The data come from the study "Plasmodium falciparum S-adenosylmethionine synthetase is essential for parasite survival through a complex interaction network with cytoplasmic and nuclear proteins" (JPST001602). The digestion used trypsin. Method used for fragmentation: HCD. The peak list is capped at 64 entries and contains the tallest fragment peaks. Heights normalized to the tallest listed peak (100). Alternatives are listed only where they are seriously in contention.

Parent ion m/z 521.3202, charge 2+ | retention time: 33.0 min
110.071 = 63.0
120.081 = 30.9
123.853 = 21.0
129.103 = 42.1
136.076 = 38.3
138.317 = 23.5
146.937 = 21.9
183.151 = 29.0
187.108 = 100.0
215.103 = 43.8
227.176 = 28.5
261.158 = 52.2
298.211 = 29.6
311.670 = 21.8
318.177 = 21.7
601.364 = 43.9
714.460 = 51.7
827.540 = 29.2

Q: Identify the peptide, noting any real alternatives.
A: DVIIALVGNK
Probability: 99%
Also possible: none in contention

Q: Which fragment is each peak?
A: 261.158 -> y2, 318.177 -> y3, 601.364 -> y6, 714.460 -> y7, 827.540 -> y8, 215.103 -> b2, 129.103 -> y1-H2O, 187.108 -> a2, 227.176 -> internal II, 298.211 -> internal IIA

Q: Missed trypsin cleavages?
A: The peptide contains none.

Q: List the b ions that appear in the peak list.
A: b2.